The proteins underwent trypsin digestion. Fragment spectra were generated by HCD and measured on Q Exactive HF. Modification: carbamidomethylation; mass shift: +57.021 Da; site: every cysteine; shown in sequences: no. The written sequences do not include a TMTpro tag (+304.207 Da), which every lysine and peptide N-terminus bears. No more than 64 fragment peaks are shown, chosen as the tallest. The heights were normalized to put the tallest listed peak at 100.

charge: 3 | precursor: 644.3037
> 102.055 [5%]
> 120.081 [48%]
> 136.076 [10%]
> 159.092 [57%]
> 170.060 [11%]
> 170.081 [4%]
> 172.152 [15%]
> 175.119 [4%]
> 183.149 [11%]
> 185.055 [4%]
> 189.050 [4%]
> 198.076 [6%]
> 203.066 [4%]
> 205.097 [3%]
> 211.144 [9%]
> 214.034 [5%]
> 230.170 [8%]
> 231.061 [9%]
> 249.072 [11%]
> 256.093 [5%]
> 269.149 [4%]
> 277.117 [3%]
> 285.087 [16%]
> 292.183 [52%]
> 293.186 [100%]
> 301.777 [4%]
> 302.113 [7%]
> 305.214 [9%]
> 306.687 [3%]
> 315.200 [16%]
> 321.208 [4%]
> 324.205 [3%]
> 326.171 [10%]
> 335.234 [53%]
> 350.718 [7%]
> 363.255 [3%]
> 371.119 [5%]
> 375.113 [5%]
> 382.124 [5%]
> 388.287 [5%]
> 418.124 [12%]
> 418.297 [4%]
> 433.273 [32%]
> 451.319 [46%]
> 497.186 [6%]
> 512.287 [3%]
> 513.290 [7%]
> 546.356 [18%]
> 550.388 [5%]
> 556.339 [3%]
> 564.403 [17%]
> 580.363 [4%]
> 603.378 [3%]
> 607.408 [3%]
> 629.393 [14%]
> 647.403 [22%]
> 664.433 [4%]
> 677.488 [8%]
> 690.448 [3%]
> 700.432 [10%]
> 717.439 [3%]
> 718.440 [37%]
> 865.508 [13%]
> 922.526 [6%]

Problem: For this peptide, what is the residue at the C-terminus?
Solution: The residue is aspartate (D).

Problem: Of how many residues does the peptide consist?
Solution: The peptide has 15 residues.

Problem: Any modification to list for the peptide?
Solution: No.

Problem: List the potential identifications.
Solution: QLTAFGSDDGTVWDD
Match probability: 0.99

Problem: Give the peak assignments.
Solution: 249.072 is y2; 433.273 is b1; 546.356 is b2; 647.403 is b3; 718.440 is b4; 865.508 is b5; 922.526 is b6; 231.061 is y2-H2O; 629.393 is b3-H2O; 700.432 is b4-H2O; 690.448 is a4; 375.113 is internal-GSDD; 120.081 is immonium F; 159.092 is immonium W; 305.214 is tag ion

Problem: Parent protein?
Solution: PYK10-binding protein 1 (PBP1, O04314), residues 154 to 168.

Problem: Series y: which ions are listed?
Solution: y2.

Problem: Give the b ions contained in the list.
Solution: b1, b2, b3, b4, b5 and b6.

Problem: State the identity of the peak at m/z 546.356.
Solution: The ion observed at m/z 546.356 is b2. It represents the first 2 residues (QL), charge 1+.